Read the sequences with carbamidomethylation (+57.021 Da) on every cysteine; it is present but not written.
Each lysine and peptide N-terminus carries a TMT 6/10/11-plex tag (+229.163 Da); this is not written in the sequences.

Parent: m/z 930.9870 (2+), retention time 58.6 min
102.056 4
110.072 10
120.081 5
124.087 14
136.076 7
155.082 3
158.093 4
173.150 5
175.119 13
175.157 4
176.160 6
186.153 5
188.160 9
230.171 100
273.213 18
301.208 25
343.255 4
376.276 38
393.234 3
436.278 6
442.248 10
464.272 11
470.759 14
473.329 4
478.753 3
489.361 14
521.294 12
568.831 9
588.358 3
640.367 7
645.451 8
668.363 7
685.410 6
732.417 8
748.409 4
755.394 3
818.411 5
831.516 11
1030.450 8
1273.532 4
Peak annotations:
cleaved tag	230.171
y1	376.276
b1	301.208
a1	273.213
y2	489.361
b3	521.294
y6	831.516
b2	464.272
b7	1030.450
y4	645.451
a4	640.367
b4	668.363
imm. Y	136.076
a2	436.278
imm. F	120.081
b10	1273.532
imm. E	102.056
b5	755.394
Candidate peptides:
#1 AYGFSCDGEGVLK, secure, 99%
Modifications: only the fixed ones | Formula: C77[13C]8H131N17[15N]2O25S | Calculated mass: 1859.9493 Da | Share of listed intensity explained: 66% | Source protein: Protein C10 (Grcc10, O35127) | Order not shown by the fragments: C6-D7, G8-E9

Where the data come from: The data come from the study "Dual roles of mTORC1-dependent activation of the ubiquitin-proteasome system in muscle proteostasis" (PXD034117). organism=Mus musculus. Conditions of this sample: material: skeletal muscle. The protein sample was treated with trypsin for digestion. Tandem mass spectra were obtained on Q Exactive HF.